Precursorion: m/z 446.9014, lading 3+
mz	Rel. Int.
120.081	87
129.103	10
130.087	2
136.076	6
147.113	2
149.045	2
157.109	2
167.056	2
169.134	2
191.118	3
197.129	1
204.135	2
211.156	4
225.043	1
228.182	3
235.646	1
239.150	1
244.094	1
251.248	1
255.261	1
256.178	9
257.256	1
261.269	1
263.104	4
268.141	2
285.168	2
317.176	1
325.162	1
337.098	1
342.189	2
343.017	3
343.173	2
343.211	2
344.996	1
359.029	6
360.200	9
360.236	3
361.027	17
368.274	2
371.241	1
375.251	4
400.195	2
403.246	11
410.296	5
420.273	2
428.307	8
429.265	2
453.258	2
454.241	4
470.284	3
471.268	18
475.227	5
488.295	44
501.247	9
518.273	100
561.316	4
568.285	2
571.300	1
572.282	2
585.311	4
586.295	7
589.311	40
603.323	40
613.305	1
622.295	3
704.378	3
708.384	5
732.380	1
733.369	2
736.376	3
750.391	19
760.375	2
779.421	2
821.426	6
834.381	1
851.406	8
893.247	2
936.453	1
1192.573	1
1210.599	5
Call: RVFDAFDQRGK
Reliability: very strong, 99%
PTMs: none
Chemical formula: C59H91N19O17
Error: -1.2 ppm
Intensity explained: 79%
Protein: Intracellular hyaluronan-binding protein 4 (HABP4, Q5JVS0)
Location: 203-213
Species: Homo sapiens
Stretches of unproven order: R1-V2
Assigned peaks:
120.08: b2-NH3²⁺
129.10: y1-H2O
130.09: y1-NH3
147.11: y1
204.14: y2
228.18: a2
239.15: b2-NH3
244.09: internal-DQ
256.18: b2
263.10: internal-FD
285.17: internal-QR
342.19: internal-QRG
343.21: y3-NH3
360.24: y3
375.25: a3
400.20: internal-DQR
403.25: b3
470.28: y4-H2O
471.27: y4-NH3
488.30: y4
501.25: b4-NH3
518.27: b4
561.32: a5
568.29: b9²⁺
571.30: b5-H2O
572.28: b5-NH3
585.31: y5-H2O
586.30: y5-NH3
589.31: b5
603.32: y5
708.38: a6
732.38: y6-H2O
733.37: y6-NH3
736.38: b6
750.39: y6
821.43: y7
834.38: b7-NH3
851.41: b7
936.45: y8

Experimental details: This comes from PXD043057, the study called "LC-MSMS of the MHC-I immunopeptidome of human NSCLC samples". Sample source (organism): Homo sapiens. Experimental condition: material: lung tumor tissue; clinical group: non-small cell lung carcinoma; extract: MHC class I immunoprecipitation (W6/32), eluted peptides. No protease digestion was performed before the peptides were measured. Data were collected on orbitrap.